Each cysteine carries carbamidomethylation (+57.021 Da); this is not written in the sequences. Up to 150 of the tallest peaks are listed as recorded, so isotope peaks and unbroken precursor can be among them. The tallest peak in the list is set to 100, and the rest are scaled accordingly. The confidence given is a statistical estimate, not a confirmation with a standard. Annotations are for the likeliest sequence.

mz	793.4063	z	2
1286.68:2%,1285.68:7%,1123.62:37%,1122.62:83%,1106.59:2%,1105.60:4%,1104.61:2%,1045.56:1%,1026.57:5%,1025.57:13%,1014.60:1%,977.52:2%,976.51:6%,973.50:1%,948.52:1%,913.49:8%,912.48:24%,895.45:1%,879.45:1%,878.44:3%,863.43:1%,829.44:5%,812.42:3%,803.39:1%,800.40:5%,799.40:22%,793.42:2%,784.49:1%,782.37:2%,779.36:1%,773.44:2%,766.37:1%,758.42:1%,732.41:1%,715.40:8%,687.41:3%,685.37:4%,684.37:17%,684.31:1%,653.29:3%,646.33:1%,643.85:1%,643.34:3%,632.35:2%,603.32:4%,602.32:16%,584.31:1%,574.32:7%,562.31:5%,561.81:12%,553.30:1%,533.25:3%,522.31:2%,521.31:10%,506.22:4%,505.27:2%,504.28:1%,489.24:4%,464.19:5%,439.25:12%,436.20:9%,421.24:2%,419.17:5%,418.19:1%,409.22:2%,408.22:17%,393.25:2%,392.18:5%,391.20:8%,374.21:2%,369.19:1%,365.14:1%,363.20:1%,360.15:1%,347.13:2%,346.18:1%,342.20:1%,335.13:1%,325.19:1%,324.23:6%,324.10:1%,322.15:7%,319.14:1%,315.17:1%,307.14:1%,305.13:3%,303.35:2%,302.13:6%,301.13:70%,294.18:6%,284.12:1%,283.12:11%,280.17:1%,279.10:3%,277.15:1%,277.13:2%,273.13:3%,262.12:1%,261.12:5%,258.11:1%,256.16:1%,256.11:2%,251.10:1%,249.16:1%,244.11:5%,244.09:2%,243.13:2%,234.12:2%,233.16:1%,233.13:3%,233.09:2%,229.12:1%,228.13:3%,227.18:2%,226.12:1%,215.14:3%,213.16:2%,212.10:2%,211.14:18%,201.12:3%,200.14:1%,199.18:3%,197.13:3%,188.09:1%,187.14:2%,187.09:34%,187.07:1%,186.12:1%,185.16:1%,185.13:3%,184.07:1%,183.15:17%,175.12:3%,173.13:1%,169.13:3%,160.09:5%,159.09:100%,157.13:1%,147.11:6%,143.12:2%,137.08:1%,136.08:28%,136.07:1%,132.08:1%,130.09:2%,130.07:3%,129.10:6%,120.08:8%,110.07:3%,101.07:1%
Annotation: 120.08 (Imm-F) | 129.10 (y1-H2O+) | 130.09 (y1-NH3+) | 136.08 (Imm-Y) | 137.08 (Imm-Y isotope) | 147.11 (y1+) | 159.09 (Imm-W) | 160.09 (Imm-W isotope) | 183.15 (internal PL-CO) | 199.18 (internal LI-CO) | 200.14 (internal IN-CO) | 201.12 (internal ID-CO) | 211.14 (internal PL) | 227.18 (internal LI) | 228.13 (internal IN) | 229.12 (internal ID) | 233.13 (internal YP-CO) | 234.12 (internal NF-CO) | 244.11 (internal GW) | 251.10 (internal DY-CO) | 261.12 (internal YP) | 262.12 (internal NF) | 273.13 (a3+) | 277.15 (y2-NH3+) | 279.10 (internal DY) | 283.12 (b3-H2O+) | 284.12 (b3-H2O+ isotope) | 294.18 (y2+) | 301.13 (b3+) | 302.13 (b3+ isotope) | 324.23 (internal PLI) | 342.20 (internal LID) | 374.21 (internal YPL) | 391.20 (y3-NH3+) | 392.18 (internal IDY) | 408.22 (y3+) | 409.22 (y3+ isotope) | 436.20 (a4+) | 439.25 (internal PLID) | 464.19 (b4+) | 504.28 (y4-NH3+) | 505.27 (internal LIDY) | 506.22 (internal DYIN) | 521.31 (y4+) | 522.31 (y4+ isotope) | 553.30 (y9-NH3++) | 561.81 (y9++) | 562.31 (y9++ isotope) | 602.32 (internal PLIDY) | 603.32 (internal PLIDY isotope) | 643.34 (y10++) | 643.85 (y10++ isotope) | 684.37 (y5+) | 685.37 (y5+ isotope) | 715.40 (internal PLIDYI) | 782.37 (y6-NH3+) | 799.40 (y6+) | 800.40 (y6+ isotope) | 895.45 (y7-NH3+) | 912.48 (y7+) | 913.49 (y7+ isotope) | 1025.57 (y8+) | 1026.57 (y8+ isotope) | 1104.61 (y9-H2O+) | 1105.60 (y9-NH3+) | 1106.59 (y9-NH3+ isotope) | 1122.62 (y9+) | 1123.62 (y9+ isotope) | 1285.68 (y10+) | 1286.68 (y10+ isotope)
Match: GGWYPLIDYINFK 0.99
Chemical formula: C79H108N16O19
Monoisotopic mass: 1584.7977 Da
Bonds covered: 10 of 12
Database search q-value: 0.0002
Precursor neutral mass: 1584.798 Da
Stretches of unproven order: G1-W3

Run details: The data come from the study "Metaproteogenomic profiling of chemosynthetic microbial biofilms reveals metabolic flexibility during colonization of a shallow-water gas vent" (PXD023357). Conditions of this sample: organism: microbial mat metagenome (Epsilon- and Gammaproteobacteria); material: filamentous microbial biofilm; setting: shallow-water marine gas vent, about 3 m depth; extract: total protein, Laemmli buffer and urea, in-gel trypsin digest; method: label-free nanoLC-MS/MS, C18, Q Exactive HF, data-dependent acquisition. For digestion, trypsin was used.